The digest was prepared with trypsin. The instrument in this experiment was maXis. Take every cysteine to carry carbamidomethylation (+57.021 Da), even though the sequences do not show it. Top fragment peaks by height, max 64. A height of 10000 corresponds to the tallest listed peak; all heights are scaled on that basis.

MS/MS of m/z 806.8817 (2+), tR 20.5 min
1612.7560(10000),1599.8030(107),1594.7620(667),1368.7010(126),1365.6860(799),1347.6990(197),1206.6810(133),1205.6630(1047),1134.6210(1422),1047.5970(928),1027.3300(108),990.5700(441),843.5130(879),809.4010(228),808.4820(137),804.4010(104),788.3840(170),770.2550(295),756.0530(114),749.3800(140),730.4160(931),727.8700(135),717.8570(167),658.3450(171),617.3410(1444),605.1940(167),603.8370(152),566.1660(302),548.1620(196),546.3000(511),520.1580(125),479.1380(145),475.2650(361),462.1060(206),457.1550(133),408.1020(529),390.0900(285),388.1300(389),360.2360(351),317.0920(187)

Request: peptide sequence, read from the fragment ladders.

The precursor ion at m/z 806.8817 carries charge 2+, so its neutral mass is 1611.749 Da.

y ladder, starting at 19.018 for water plus a proton, read from the C-terminus:
y 360.2360: +341.2182 = a gap, not read here
y 475.2650: +115.0290 = D
y 546.3000: +71.0350 = A
y 617.3410: +71.0410 = A
y 730.4160: +113.0750 = L/I
y 843.5130: +113.0970 = L/I
y 990.5700: +147.0570 = F
y 1047.5970: +57.0270 = G
y 1134.6210: +87.0240 = S
y 1205.6630: +71.0420 = A
y 1365.6860: +160.0230 = C(+57.02)
Gap between the last y ion and the whole peptide (MH+): 247.07 = a gap that fits C(+57.02) + S (order open)

b series (read from the N-terminus; start 1.007, a proton):
b 408.1020: +407.0947 = a gap, not read here
b 479.1380: +71.0360 = A
b 566.1660: +87.0280 = S
b 770.2550: +204.0890 = a gap that fits F + G (order open)

Putting the steps together: {247.07}CASGFLLAAD{341.2182}. This is not a full sequence. L = Leu or Ile.

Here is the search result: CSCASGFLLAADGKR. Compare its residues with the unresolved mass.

C[Carbamidomethyl]S weighs 247.063, for the gap of 247.07.
GKR weighs 341.218, for the gap of 341.2182.
Peptide mass: 1611.750 Da (calculated).

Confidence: 0.99
Ion assignments:
1612.7560  p
617.3410  y6
1134.6210  y11
1205.6630  y12
730.4160  y7
1047.5970  y10
843.5130  y8
1365.6860  y13
408.1020  b3
546.3000  y5
990.5700  y9
475.2650  y4
360.2360  y3
566.1660  b5
770.2550  b7
390.0900  b3-H2O
1347.6990  y13-H2O
548.1620  b5-H2O
717.8570  y14-H2O++
479.1380  b4